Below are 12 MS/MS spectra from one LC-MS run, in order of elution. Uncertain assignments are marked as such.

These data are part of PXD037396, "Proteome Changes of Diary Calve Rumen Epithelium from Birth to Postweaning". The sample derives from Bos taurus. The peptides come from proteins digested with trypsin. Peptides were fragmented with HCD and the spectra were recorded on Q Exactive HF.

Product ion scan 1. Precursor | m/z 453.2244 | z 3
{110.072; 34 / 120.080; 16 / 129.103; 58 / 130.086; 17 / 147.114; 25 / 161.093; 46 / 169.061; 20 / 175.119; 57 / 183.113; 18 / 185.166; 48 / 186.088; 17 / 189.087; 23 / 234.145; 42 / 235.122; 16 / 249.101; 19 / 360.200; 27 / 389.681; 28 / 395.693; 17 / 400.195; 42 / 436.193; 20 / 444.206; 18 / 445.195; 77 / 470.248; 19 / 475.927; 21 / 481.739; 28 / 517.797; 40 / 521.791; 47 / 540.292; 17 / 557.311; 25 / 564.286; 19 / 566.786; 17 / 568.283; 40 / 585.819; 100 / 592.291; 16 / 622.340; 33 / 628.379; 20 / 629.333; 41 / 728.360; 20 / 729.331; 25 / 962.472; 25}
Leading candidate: NREPAPEAMSQK (0.90)
Modified residues: none
Mass error: +4.2 ppm
Explained intensity: 19%
Bond coverage: 4 of 11
Fragment matches: {"y1-H2O": 129.103, "y1-NH3": 130.086, "y1": 147.114, "y7(2+)": 395.693, "b3": 400.195, "a5": 540.292, "y5": 564.286, "b5": 568.283}

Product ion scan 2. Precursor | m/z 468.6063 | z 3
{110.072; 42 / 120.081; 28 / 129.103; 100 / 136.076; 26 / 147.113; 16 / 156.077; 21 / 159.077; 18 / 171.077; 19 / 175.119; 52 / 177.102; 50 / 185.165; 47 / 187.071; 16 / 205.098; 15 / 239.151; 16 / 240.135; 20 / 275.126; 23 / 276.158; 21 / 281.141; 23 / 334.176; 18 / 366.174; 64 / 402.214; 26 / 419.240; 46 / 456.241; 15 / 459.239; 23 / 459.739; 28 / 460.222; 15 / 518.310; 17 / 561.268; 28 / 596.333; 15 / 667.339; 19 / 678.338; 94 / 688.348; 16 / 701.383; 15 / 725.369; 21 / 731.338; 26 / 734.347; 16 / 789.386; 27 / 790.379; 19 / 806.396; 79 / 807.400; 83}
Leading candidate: VLKTAHIDIHKE (0.60)
Fragment matches: {"immonium H": 110.072, "a2": 185.165, "y2": 276.158, "y10(2+)": 596.333}

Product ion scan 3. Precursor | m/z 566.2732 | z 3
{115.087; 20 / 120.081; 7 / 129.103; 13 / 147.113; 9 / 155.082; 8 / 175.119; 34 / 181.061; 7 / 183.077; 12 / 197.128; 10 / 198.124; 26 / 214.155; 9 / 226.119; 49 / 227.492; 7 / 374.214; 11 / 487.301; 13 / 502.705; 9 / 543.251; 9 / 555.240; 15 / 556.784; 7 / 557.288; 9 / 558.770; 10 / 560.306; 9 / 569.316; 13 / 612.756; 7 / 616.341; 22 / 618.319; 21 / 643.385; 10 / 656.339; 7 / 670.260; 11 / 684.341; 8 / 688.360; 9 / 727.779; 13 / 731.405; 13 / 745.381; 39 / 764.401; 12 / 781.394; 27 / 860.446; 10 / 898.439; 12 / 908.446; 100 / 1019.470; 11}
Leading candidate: QIGLTENC[+57.0215]PDGVTHR (0.90)
Modified residues: carbamidomethylation on C8
Mass error: -1.2 ppm
Explained intensity: 14%
Bond coverage: 4 of 14
Protein: CUB domain containing protein 1 (CDCP1, G3N093)
Fragment matches: {"y1": 175.119, "a2": 214.155, "y5": 569.316, "y6": 684.341, "y7": 781.394}

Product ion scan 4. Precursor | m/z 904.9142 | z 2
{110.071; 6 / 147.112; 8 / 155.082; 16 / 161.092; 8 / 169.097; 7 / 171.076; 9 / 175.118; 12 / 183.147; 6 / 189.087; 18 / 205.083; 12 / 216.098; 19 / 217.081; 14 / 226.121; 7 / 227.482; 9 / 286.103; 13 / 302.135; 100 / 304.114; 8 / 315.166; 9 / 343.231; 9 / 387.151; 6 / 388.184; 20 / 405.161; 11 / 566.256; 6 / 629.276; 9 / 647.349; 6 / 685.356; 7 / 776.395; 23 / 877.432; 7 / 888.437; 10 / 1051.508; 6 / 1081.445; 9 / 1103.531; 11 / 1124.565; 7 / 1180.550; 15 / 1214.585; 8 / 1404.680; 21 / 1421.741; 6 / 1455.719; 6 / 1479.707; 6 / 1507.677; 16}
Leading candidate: STDTPLLDAHEPTEPGE (0.99)
Modified residues: none
Mass error: +1.5 ppm
Explained intensity: 61%
Bond coverage: 8 of 16
Protein: CUB domain containing protein 1 (CDCP1, G3N093)
Fragment matches: {"immonium H": 110.071, "PG internal": 155.082, "a2": 161.092, "b2-H2O": 171.076, "b2": 189.087, "y2": 205.083, "TD internal": 217.081, "b3-H2O": 286.103, "y3": 302.135, "b3": 304.114, "b4-H2O": 387.151, "b4": 405.161, "y6": 629.276, "PLLDAH internal": 647.349, "b10": 1051.508, "y10": 1081.445, "b11": 1180.550, "y13": 1404.680, "a14": 1479.707, "b14": 1507.677}

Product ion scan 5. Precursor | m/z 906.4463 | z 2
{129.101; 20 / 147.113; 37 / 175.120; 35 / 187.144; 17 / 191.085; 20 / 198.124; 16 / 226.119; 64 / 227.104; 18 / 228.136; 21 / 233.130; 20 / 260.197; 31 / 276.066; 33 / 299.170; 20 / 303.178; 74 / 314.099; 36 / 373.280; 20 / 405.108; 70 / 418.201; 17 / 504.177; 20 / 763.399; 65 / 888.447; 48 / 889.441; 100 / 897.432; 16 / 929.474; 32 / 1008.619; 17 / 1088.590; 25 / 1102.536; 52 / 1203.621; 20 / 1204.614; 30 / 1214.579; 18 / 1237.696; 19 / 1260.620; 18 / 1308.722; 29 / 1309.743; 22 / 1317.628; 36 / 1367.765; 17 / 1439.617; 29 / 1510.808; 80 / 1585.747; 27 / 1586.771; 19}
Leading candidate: DC[+57.0215]EVANDGHTIQVILK (0.90)
Modified residues: carbamidomethylation on C2
Mass error: -5.7 ppm
Explained intensity: 25%
Bond coverage: 8 of 15
Protein: Carbonic anhydrase-related protein (CA8, A4IFV2)
Fragment matches: {"y1-H2O": 129.101, "y1": 147.113, "y2": 260.197, "b2": 276.066, "y3": 373.280, "b3": 405.108, "b4": 504.177, "y9": 1008.619, "y11": 1237.696, "y12": 1308.722, "b13": 1439.617}

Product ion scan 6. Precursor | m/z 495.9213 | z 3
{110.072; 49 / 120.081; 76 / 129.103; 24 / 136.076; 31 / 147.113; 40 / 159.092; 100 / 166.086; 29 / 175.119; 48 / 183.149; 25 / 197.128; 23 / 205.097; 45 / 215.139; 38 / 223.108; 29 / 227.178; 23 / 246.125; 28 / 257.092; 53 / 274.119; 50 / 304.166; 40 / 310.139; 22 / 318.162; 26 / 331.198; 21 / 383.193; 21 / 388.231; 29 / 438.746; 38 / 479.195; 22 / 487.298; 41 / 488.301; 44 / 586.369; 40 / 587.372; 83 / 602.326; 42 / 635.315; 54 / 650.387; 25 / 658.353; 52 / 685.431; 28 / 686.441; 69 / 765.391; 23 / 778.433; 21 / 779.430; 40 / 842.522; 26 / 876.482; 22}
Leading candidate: NSQLTFHPVWEK (0.60)
Fragment matches: {"immonium H": 110.072, "immonium F": 120.081, "y1-H2O": 129.103, "y1": 147.113, "immonium W": 159.092, "y3-NH3(2+)": 223.108, "y5": 658.353}

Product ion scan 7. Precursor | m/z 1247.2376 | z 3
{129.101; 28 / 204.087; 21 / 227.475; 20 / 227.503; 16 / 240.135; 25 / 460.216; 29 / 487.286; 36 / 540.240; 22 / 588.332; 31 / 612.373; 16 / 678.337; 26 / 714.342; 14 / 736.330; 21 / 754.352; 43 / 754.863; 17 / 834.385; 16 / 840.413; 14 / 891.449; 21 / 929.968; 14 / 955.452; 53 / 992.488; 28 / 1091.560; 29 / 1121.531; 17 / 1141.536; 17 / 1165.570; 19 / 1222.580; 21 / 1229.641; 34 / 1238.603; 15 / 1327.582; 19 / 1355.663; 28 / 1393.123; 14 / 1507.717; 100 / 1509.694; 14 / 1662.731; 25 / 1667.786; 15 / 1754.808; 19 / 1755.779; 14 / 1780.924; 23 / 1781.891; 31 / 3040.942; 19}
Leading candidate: ASEKPAGAQDPIDALSGDFDSC[+57.0215]PSTTETSTDTPKDK (0.90)
Modified residues: carbamidomethylation on C22
Mass error: +5.9 ppm
Explained intensity: 52%
Bond coverage: 13 of 35
Fragment matches: {"y1-H2O": 129.101, "y4": 487.286, "PAGAQD internal": 540.240, "y5": 588.332, "y14(2+)": 754.352, "y15(2+)": 834.385, "b9": 840.413, "y8": 891.449, "b10": 955.452, "y9": 992.488, "y10": 1121.531, "b12": 1165.570, "y11": 1222.580, "y26(2+)": 1393.123, "y14": 1507.717, "y32(2+)": 1662.731, "y16": 1754.808}

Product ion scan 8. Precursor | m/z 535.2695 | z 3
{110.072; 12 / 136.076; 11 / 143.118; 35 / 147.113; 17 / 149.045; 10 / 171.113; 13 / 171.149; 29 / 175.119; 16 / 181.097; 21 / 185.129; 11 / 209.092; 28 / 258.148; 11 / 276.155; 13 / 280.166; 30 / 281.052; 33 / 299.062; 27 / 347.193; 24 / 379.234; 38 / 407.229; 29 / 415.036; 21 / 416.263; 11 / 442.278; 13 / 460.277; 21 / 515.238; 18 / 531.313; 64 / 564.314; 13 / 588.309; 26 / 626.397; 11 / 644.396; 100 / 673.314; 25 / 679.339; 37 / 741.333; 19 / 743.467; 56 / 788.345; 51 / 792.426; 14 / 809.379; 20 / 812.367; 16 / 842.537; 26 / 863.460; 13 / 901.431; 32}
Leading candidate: TRPC[+57.0215]PEAIDEIFR (0.90)
Modified residues: carbamidomethylation on C4
Mass error: +2.6 ppm
Explained intensity: 14%
Bond coverage: 6 of 12
Protein: CD9 antigen (CD9, P30932)
Fragment matches: {"y1": 175.119, "b4": 515.238, "y4": 564.314, "y5": 679.339, "b6": 741.333, "y6": 792.426, "b7": 812.367, "y7": 863.460}

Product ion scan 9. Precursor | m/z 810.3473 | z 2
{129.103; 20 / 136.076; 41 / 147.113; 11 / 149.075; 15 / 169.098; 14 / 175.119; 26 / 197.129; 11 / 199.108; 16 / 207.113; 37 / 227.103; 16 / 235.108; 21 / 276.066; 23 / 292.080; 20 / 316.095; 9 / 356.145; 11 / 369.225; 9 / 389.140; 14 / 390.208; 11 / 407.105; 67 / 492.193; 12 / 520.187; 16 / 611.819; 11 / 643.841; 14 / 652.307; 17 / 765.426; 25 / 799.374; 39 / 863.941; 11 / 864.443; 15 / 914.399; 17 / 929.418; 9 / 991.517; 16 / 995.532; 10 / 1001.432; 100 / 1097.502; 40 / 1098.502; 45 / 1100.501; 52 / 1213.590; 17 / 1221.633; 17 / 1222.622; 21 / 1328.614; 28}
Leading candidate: MC[+57.0215]DLVSDFGGFSER (0.99)
Modified residues: carbamidomethylation on C2
Mass error: +2.8 ppm
Explained intensity: 53%
Bond coverage: 8 of 13
Protein: Adenylosuccinate synthetase isozyme 2 (ADSS2, A7MBG0)
Fragment matches: {"y1": 175.119, "FS-CO internal": 207.113, "FS internal": 235.108, "C[+57.0215]D internal": 276.066, "b2": 292.080, "b3": 407.105, "a4": 492.193, "b4": 520.187, "y6": 652.307, "y7": 799.374, "y8": 914.399, "y9": 1001.432, "y10": 1100.501, "y11": 1213.590, "y12": 1328.614}

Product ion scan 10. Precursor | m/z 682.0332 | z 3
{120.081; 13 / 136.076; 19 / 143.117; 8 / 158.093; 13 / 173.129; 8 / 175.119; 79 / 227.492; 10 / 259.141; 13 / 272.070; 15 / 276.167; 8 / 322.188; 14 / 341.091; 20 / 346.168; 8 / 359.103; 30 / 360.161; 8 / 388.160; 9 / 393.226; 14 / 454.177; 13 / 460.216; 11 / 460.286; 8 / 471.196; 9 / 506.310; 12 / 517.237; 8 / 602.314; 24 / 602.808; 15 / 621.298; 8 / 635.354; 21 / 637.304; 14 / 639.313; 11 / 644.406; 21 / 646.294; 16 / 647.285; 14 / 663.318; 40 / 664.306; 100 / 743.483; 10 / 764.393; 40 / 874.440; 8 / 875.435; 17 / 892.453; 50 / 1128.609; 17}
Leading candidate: GLYLAFHNPGAC[+57.0215]VALVSVR (0.90)
Modified residues: carbamidomethylation on C12
Mass error: +2.6 ppm
Explained intensity: 24%
Bond coverage: 5 of 18
Protein: Ephrin type-A receptor 1 (EPHA1, A0A3Q1MJW2)
Fragment matches: {"immonium F": 120.081, "immonium Y": 136.076, "a2": 143.117, "y1-NH3": 158.093, "y1": 175.119, "y4": 460.286, "y6": 644.406, "y7": 743.483, "y11": 1128.609}

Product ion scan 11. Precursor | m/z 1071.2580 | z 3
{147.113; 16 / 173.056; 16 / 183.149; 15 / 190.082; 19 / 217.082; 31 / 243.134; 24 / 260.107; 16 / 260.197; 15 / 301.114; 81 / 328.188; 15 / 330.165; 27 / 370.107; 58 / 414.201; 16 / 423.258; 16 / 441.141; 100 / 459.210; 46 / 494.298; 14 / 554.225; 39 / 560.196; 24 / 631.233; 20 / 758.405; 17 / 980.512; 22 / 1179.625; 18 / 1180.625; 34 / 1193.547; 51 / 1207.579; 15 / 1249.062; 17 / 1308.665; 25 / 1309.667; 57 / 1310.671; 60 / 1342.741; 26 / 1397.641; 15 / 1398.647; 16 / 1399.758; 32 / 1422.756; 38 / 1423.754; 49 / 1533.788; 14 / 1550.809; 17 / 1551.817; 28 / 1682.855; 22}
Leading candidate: DGQLPISEFALLVAGETKPC[+57.0215]PSLSIGAIISK (0.60)
Fragment matches: {"y1": 147.113, "b2": 173.056, "b3": 301.114, "b4": 414.201, "y13": 1342.741}
Probably co-isolated: TDLEMQIESLNEELAYLK/2 at m/z 1070.02, with b2 217.082, y2 260.197, b3 330.165, y3 423.258, b4 459.210, y4 494.298, y10 1179.625, y11 1308.665

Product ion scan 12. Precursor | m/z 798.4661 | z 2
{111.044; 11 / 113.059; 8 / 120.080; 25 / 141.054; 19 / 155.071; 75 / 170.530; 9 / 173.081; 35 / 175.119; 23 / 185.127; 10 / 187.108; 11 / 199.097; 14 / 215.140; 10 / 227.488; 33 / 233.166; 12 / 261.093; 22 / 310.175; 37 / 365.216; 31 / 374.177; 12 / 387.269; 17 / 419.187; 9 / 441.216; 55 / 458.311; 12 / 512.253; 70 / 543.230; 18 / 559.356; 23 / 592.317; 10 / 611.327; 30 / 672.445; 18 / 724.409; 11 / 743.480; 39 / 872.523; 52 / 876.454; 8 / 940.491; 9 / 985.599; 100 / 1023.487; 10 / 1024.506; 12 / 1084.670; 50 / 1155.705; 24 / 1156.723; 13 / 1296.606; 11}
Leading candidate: [-17.0265]-QVVMAVLEALTAVLR (0.99)
Modified residues: cyclisation to pyroglutamate on the N-terminus
Mass error: +3.8 ppm
Explained intensity: 58%
Bond coverage: 11 of 14
Protein: Importin 4 (IPO4, A0A3Q1N3C7)
Fragment matches: {"y1": 175.119, "AL internal": 185.127, "LT internal": 215.140, "b3": 310.175, "y3": 387.269, "b4": 441.216, "y4": 458.311, "b5": 512.253, "y5": 559.356, "b6": 611.327, "y6": 672.445, "b7": 724.409, "y7": 743.480, "y8": 872.523, "y9": 985.599, "y10": 1084.670, "y11": 1155.705}